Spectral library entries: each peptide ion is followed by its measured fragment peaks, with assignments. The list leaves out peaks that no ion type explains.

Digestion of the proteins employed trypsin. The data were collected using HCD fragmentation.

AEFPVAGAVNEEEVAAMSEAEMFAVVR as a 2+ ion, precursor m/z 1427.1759
- (169.133,17) "internal PV-CO"
- (175.119,9) "y1+"
- (197.128,16) "internal PV"
- (268.165,38) "internal PVA"
- (274.189,11) "y2+"
- (348.157,15) "b3+"
- (396.223,19) "internal PVAGA"
- (495.294,20) "internal PVAGAV"
- (591.370,13) "y5+"
- (615.314,14) "b6+"
- (743.375,36) "b8+"
- (842.436,13) "b9+"
- (922.491,19) "y8+"
- (1138.557,37) "y10+"
- (1269.593,52) "y11+"
- (1340.636,82) "y12+"
- (1411.671,100) "y13+"
- (1510.730,21) "y14+"
- (1639.768,43) "y15+"
- (1897.875,21) "y17+"
- (2011.938,82) "y18+"
- (2110.940,22) "y19+"
- (2181.995,16) "y20+"
- (2239.024,67) "y21+"
Match confidence: high

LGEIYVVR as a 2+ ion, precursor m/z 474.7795
- (143.117,10) "a2+"
- (158.092,1) "y1-NH3+"
- (171.113,34) "b2+"
- (175.119,22) "y1+"
- (187.071,8) "internal GE"
- (215.138,8) "internal EI-CO"
- (235.144,3) "internal YV-CO"
- (243.134,3) "internal EI"
- (249.160,2) "internal IY-CO"
- (257.160,10) "y2-NH3+"
- (263.139,2) "internal YV"
- (272.160,7) "a3+"
- (274.186,13) "y2+"
- (277.155,8) "internal IY"
- (300.155,33) "b3+"
- (356.228,3) "y3-NH3+"
- (373.255,23) "y3+"
- (463.219,2) "internal GEIY"
- (519.293,3) "y4-NH3+"
- (536.318,81) "y4+"
- (649.403,51) "y5+"
- (760.440,3) "y6-H2O+"
- (778.446,31) "y6+"
- (817.459,3) "y7-H2O+"
- (835.466,100) "y7+"
Match confidence: high

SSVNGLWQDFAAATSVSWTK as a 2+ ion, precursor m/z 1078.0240
- (143.118,16) "internal GL-CO"
- (147.112,17) "y1+"
- (159.091,46) "imm(W)"
- (171.113,11) "internal GL"
- (214.118,11) "internal VN"
- (256.129,14) "b3-H2O+"
- (271.140,21) "internal VNG"
- (285.157,21) "internal NGL"
- (427.194,16) "b5-H2O+"
- (434.242,15) "y3+"
- (521.270,68) "y4+"
- (541.266,16) "b6-NH3+"
- (558.288,14) "b6+"
- (707.374,33) "y6+"
- (808.420,41) "y7+"
- (879.465,62) "y8+"
- (950.495,53) "y9+"
- (1021.532,44) "y10+"
- (1168.612,44) "y11+"
- (1283.618,77) "y12+"
- (1394.654,53) "y13-NH3+"
- (1411.678,55) "y13+"
- (1597.767,100) "y14+"
Match confidence: high

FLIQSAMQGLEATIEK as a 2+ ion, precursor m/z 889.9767
- (147.112,8) "y1+"
- (187.144,3) "internal TI-CO"
- (215.139,7) "internal TI"
- (216.098,8) "internal QS"
- (233.165,76) "a2+"
- (242.149,25) "internal IQ"
- (258.145,12) "y2-H2O+"
- (261.160,100) "b2+"
- (276.157,17) "y2+"
- (329.182,4) "internal IQS"
- (355.234,8) "internal LIQ"
- (374.245,14) "b3+"
- (389.239,12) "y3+"
- (418.178,3) "internal QSAM"
- (490.289,23) "y4+"
- (561.325,25) "y5+"
- (690.366,20) "y6+"
- (694.352,11) "y13-H2O++"
- (803.453,4) "y7+"
- (860.472,60) "y8+"
- (970.533,4) "y9-H2O+"
- (971.506,23) "y9-NH3+"
- (988.533,25) "y9+"
- (1119.568,46) "y10+"
- (1190.608,37) "y11+"
- (1259.632,9) "y12-H2O+"
- (1260.617,4) "y12-NH3+"
- (1277.641,70) "y12+"
- (1387.689,9) "y13-H2O+"
- (1388.677,28) "y13-NH3+"
- (1405.695,31) "y13+"
Match confidence: fairly high

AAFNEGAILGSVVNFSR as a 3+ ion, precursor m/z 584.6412
- (143.081,5) "b2+"
- (158.092,3) "y1-NH3+"
- (175.119,10) "y1+"
- (214.118,4) "internal VN"
- (226.118,6) "internal GSV-H2O"
- (234.124,6) "internal FN-CO"
- (242.149,4) "internal GAI"
- (244.092,8) "internal NE"
- (244.129,3) "internal GSV"
- (245.126,6) "y2-NH3+"
- (262.118,10) "internal FN"
- (262.151,9) "y2+"
- (301.114,7) "internal NEG"
- (343.199,4) "internal GSVV"
- (372.151,8) "internal NEGA"
- (391.162,4) "internal FNE"
- (392.193,4) "y3-NH3+"
- (409.218,15) "y3+"
- (506.236,9) "y4-NH3+"
- (523.262,57) "y4+"
- (533.237,3) "b5+"
- (573.230,10) "b6-NH3+"
- (590.254,7) "b6+"
- (605.304,5) "y5-NH3+"
- (622.329,100) "y5+"
- (633.302,5) "a7+"
- (643.283,4) "b7-H2O+"
- (644.267,25) "b7-NH3+"
- (661.292,14) "b7+"
- (721.397,21) "y6+"
- (746.382,3) "a8+"
- (757.349,16) "b8-NH3+"
- (774.374,18) "b8+"
- (808.430,27) "y7+"
- (847.443,12) "y8-H2O+"
- (865.451,88) "y8+"
- (960.521,9) "y9-H2O+"
- (978.535,23) "y9+"
- (1013.499,3) "b11-H2O+"
- (1014.505,3) "b11-H2O+ isotope"
- (1091.622,3) "y10+"
Match confidence: high